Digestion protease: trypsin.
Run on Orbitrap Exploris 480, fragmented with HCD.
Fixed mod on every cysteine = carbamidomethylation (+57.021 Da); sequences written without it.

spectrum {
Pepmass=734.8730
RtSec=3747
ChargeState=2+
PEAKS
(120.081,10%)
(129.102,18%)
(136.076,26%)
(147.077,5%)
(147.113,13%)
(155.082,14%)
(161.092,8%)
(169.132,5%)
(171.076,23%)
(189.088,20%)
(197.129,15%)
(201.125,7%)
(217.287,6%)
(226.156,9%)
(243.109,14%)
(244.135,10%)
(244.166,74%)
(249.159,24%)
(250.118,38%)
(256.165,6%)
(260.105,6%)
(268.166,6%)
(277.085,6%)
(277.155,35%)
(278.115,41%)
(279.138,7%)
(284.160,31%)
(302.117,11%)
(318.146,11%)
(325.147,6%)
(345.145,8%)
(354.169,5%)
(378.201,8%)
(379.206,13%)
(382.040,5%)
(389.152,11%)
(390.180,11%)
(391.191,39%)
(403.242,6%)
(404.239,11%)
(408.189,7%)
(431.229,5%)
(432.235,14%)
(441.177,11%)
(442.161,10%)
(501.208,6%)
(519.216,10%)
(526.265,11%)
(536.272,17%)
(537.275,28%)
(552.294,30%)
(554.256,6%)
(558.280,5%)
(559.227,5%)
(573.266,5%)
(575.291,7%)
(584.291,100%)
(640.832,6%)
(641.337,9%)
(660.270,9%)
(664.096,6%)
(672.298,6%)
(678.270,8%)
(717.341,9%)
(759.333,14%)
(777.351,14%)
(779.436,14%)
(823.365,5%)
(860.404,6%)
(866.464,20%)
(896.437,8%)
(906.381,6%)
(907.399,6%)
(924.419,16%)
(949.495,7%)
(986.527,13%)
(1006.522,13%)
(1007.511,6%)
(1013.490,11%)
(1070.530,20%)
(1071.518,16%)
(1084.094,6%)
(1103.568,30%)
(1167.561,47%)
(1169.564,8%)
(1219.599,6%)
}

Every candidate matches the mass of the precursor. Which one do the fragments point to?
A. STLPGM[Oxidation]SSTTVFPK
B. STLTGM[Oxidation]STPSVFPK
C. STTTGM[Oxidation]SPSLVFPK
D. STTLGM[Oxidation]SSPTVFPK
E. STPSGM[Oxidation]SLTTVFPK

Option A, STLPGM[Oxidation]SSTTVFPK.

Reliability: confident
Explained peaks: {"F immonium": 120.081, "y1-H2O+": 129.102, "y1+": 147.113, "a2+": 161.092, "b2-H2O+": 171.076, "b2+": 189.088, "y2-H2O+": 226.156, "y2+": 244.166, "int(LPG)": 268.166, "b3-H2O+": 284.160, "int(PGM[Oxidation])": 302.117, "int(PGM[Oxidation]S)": 389.152, "y11-CH4SO++": 552.294, "y11-H2O++": 575.291, "y11++": 584.291, "y12++": 640.832, "y12++ iso1": 641.337, "b7-H2O+": 672.298, "b8-H2O+": 759.333, "b8+": 777.351, "y7+": 779.436, "y8+": 866.464, "y9-CH4SO+": 949.495, "y10-CH4SO+": 1006.522, "y9+": 1013.490, "y10+": 1070.530, "y11-CH4SO+": 1103.568, "y11+": 1167.561}